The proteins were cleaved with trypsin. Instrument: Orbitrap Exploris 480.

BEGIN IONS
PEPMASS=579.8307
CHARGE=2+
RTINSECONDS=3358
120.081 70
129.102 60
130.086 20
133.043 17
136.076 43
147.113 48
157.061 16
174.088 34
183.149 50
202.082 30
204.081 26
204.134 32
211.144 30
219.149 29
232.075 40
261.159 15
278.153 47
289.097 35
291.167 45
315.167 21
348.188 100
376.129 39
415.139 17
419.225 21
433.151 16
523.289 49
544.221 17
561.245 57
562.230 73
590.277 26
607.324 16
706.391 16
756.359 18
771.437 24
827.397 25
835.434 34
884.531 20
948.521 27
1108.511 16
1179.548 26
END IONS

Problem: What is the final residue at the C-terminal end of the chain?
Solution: R = arginine.

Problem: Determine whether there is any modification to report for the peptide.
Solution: Yes. What should be reported: oxidation on M6.

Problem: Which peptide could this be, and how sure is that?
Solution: LPLEVM(+15.99)VVSR
Reliability: 99%

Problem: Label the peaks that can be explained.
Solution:
ion	m/z
y5	607.324
y6 +V	706.391
y7 +E	835.434
y8 +L	948.521
y9++ +P	523.289
b2 +LP	211.144
y7-CH4SO	771.437
a2	183.149
Probably mixed in: NSLFVASGHASLYDMK, 3+, precursor 580.62. Ions: y1 147.113, b2 202.082, y2 278.153, b3 315.167, y6 756.359, y7 827.397, y10 1108.511, y11 1179.548